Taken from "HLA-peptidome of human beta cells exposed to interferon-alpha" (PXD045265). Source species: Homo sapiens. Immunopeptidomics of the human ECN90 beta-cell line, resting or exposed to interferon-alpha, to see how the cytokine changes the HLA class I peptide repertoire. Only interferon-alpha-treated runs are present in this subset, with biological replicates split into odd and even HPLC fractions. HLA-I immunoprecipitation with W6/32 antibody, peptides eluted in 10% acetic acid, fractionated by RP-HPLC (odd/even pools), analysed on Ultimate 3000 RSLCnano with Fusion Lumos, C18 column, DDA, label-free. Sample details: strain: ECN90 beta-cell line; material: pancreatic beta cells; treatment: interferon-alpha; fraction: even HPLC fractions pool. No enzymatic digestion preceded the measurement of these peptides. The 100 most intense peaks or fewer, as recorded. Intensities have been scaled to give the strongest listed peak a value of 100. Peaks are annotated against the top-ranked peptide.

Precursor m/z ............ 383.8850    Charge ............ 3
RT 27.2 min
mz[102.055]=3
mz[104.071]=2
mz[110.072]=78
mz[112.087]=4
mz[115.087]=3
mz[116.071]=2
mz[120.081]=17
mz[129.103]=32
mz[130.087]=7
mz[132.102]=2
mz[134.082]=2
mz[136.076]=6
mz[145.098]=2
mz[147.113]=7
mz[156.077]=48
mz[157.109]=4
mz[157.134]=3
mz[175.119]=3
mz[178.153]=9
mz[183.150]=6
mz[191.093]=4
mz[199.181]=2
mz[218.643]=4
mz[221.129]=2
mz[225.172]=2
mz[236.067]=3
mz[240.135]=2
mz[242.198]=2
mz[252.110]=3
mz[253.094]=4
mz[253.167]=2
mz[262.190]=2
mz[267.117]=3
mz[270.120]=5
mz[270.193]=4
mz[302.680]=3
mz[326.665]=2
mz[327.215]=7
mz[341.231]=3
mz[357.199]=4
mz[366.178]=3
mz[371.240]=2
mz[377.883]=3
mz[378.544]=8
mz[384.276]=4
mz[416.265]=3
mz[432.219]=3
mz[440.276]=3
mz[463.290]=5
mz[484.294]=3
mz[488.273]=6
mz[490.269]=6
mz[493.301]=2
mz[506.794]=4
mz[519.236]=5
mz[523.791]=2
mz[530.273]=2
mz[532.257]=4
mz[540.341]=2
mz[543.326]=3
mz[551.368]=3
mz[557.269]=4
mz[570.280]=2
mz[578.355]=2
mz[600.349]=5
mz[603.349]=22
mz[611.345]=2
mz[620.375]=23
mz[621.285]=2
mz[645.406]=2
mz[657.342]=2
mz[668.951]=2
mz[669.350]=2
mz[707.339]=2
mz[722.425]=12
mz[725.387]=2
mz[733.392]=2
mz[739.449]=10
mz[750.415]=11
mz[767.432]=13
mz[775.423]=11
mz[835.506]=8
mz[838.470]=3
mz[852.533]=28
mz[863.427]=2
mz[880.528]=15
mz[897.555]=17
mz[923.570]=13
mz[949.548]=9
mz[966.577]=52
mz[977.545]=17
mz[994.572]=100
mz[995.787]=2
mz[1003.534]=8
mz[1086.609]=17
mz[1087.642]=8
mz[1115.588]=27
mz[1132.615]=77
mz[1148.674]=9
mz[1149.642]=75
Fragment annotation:
110.072,imm. H
112.087,imm. R-NH3
120.081,imm. F
156.077,y1
242.198,a2
252.110,y2-H2O
253.094,y2-NH3
253.167,b2-NH3
270.120,y2
270.193,b2
327.215,b3
366.178,y3-NH3
377.883,prec-H2O+++
432.219,y7-NH3++
530.273,y4
603.349,b5-NH3
620.375,b5
669.350,y5-NH3
750.415,b6-NH3
852.533,a7
863.427,y7-NH3
880.528,b7
966.577,a8
977.545,b8-NH3
994.572,b8
1149.642,prec
Ranked matches:
* RLGHRFINH - 99%
Formula: C51H80N20O11
Calculated mass: 1148.6315 Da
Mass error: +1.4 ppm
Share of listed intensity explained: 54%
Cleavages seen: 5 of 8
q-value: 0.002
Neutral mass: 1148.633 Da